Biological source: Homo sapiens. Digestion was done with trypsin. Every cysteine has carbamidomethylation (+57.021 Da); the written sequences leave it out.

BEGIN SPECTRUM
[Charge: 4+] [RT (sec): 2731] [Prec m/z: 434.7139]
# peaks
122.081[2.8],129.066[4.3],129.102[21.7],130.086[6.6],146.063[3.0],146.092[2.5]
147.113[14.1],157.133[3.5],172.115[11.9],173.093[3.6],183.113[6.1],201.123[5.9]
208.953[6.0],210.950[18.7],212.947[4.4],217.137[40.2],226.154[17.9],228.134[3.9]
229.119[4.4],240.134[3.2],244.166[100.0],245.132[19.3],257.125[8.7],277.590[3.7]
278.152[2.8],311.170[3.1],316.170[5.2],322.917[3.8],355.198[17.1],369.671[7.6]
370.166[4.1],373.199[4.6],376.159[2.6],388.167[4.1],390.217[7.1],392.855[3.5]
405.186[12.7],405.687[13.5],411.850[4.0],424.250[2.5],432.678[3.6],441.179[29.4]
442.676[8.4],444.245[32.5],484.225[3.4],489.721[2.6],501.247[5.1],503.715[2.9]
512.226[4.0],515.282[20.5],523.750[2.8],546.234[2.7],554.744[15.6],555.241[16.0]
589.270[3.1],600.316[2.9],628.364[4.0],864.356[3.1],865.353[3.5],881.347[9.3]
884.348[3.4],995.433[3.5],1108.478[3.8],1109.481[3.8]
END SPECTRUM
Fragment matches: int. AG (129.066) | y1-H2O (129.102) | y1-NH3 (130.086) | y1 (147.113) | a2 (217.137) | y2-H2O (226.154) | int. QV (228.134) | y2 (244.166) | b2 (245.132) | int. AGQ (257.125) | b3 (316.170) | y3-H2O (355.198) | y4 (444.245) | b5-NH3 (484.225) | b5 (501.247) | y9-NH3++ (503.715) | y9++ (512.226) | y5 (515.282) | b6 (600.316) | y6 (628.364) | b8 (881.347) | b10 (1108.478) | b10 M+1 (1109.481)
Proposed sequence: MIAGQVLDINLAAEPK with an iron(III) ion in place of three protons (+52.911 Da) (unlocalised)
Estimated probability: 0.90
Next best: none close
Source protein: Heterogeneous nuclear ribonucleoproteins C1/C2 (HNRNPC, P07910)
Residues: 74-89
Taxon: Homo sapiens
Measured neutral mass: 1734.826 Da